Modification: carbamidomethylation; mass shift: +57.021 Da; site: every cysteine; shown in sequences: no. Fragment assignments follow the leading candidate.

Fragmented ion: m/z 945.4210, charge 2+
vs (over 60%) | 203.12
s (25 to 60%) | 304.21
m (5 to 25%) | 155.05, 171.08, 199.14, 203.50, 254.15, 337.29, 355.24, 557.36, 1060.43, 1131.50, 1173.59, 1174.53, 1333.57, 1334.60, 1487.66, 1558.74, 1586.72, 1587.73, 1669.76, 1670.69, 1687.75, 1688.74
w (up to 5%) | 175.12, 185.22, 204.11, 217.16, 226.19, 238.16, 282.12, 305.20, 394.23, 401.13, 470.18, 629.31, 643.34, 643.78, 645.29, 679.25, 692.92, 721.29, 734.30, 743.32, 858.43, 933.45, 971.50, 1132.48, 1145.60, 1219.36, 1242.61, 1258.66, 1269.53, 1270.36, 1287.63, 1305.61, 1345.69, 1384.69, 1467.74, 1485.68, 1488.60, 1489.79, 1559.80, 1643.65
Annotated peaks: 203.12 [y2 or b2], 304.21 [y3], 1333.57 [b13], 1586.72 [b16], 557.36 [y6], 1334.60 [b13 iso1], 1587.73 [b16 iso1], 1173.59 [b12], 1687.75 [b17 or y17], 1060.43 [b11], 1558.74 [a16], 1174.53 [b12 iso1], 1487.66 [b15], 1305.61 [a13], 1145.60 [a12], 1489.79 [y15], 401.13 [b4], 1258.66 [y12], 175.12 [a2], 282.12 [b3-H2O], 1345.69 [y13], 1488.60 [b15 iso1]
Proposed peptide: DSPTGSSGSFHLCPGVTPS 0.99
PTMs: only the fixed ones | Elemental formula: C79H120N22O30S | Theoretical neutral mass: 1888.8261 Da | Mass error: +0.7 ppm | Bond coverage: 8 of 18 | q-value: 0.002 | Protein match: Serine/arginine repetitive matrix protein 2 (Srrm2, Q8BTI8) | Species: Mus musculus | Precursor neutral mass: 1888.827 Da | Specificity: one end was not made by the enzyme

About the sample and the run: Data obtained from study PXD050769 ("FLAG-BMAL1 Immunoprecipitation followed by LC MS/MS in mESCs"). Taxon: Mus musculus. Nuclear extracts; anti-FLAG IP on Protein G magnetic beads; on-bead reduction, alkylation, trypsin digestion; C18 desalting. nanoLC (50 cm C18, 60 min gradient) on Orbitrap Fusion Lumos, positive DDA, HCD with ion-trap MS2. Recorded for this sample: strain: embryonic stem cells; material: nuclear extract; genotype: FLAG-BMAL1 expressing; treatment: anti-FLAG immunoprecipitation; extract: anti-FLAG pull-down, on-bead tryptic digest. Peptides were generated by digestion with trypsin. The method of fragmentation was HCD. MS2 resolution: low (0.5 m/z tolerance).